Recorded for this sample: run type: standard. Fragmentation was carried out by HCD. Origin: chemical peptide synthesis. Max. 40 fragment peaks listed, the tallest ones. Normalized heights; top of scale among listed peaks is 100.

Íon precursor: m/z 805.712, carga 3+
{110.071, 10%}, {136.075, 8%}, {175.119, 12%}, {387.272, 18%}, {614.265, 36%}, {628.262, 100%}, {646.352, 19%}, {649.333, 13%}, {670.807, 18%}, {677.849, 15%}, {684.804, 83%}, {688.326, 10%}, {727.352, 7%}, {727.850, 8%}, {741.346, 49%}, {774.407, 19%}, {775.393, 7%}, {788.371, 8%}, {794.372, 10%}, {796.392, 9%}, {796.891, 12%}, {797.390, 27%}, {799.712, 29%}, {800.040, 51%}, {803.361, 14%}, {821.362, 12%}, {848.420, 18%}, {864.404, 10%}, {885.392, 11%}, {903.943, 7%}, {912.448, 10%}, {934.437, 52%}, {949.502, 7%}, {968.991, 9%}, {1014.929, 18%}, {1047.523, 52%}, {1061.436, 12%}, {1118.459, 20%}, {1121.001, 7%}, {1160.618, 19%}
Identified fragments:
| m/z | ion |
|---|---|
| 110.071 | imm. H |
| 175.119 | y1 |
| 387.272 | y3 |
| 628.262 | b11++ |
| 646.352 | y6 |
| 649.333 | y11++ |
| 677.849 | y12++ |
| 684.804 | b12++ |
| 688.326 | b6 |
| 741.346 | b13++ |
| 774.407 | y7 |
| 799.712 | precursor-H2O+++ |
| 800.040 | precursor-NH3+++ |
| 803.361 | b7 |
| 821.362 | b14++ |
| 864.404 | y15++ |
| 885.392 | b15++ |
| 934.437 | y8 |
| 1014.929 | b18++ |
| 1047.523 | y9 |
| 1061.436 | b9 |
| 1118.459 | b10 |
| 1121.001 | b20++ |
| 1160.618 | y10 |
Leading candidate: SRSIEDDEEGHLIC[Carbamidomethyl]QSGDVLR
Probability: 99%
Modifications: carbamidomethylation on C14; Formula: C97H159N31O39S; Calculated mass: 2414.1132 Da; Precursor neutral mass: 2414.114 Da